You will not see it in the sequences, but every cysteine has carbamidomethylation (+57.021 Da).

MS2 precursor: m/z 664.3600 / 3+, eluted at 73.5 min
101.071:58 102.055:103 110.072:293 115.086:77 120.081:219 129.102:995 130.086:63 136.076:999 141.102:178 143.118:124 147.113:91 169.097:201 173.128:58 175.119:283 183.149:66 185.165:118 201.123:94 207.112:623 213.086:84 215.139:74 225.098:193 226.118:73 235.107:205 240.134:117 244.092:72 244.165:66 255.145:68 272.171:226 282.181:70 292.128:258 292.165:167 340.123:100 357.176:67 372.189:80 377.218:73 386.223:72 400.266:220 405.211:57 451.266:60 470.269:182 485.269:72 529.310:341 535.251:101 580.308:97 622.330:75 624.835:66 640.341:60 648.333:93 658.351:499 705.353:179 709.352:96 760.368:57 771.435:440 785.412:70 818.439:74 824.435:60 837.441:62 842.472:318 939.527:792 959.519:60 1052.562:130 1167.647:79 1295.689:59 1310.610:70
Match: AYGIYKQDLPALEEKPR [very strong, 99%]
Mods: none; Formula: C91H143N23O27; Error: +2.9 ppm; Matched intensity: 64%; Backbone bonds with an ion: 13 of 16; Taxon: Homo sapiens
Fragment annotation:
101.071 58 Q immonium
102.055 103 E immonium
110.072 293 ?
115.086 77 ?
120.081 219 ?
129.102 995 ?
130.086 63 ?
136.076 999 Y immonium
141.102 178 PA-28 internal
143.118 124 ?
147.113 91 ?
169.097 201 PA internal
173.128 58 ?
175.119 283 y(1)
183.149 66 ?
185.165 118 ?
201.123 94 ?
207.112 623 a(2)
213.086 84 ?
215.139 74 ?
225.098 193 ?
226.118 73 ?
235.107 205 b(2)
240.134 117 ?
244.092 72 QD internal
244.165 66 ?
255.145 68 y(2)-17
272.171 226 y(2)
282.181 70 LPA internal
292.128 258 b(3)
292.165 167 YK internal
340.123 100 ?
357.176 67 QDL internal
372.189 80 KQD internal
377.218 73 y(6)-18^2+
386.223 72 y(6)^2+
400.266 220 y(3)
405.211 57 b(4)
451.266 60 ?
470.269 182 y(8)^2+
485.269 72 KQDL internal
529.310 341 y(4)
535.251 101 YKQD internal
580.308 97 ?
622.330 75 ?
624.835 66 ?
640.341 60 y(5)-18
648.333 93 ?
658.351 499 y(5)
705.353 179 ?
709.352 96 ?
760.368 57 ?
771.435 440 y(6)
785.412 70 y(13)-17^2+
818.439 74 ?
824.435 60 b(7)
837.441 62 ?
842.472 318 y(7)
939.527 792 y(8)
959.519 60 ?
1052.562 130 ?
1167.647 79 y(10)
1295.689 59 y(11)
1310.610 70 ?

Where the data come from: Taxonomy: Homo sapiens. Experimental condition: material: primary fibroblasts; treatment: interleukin 1-beta; extract: cytoplasmic fraction; method: Q Exactive, data-dependent, label-free. The method of fragmentation was HCD.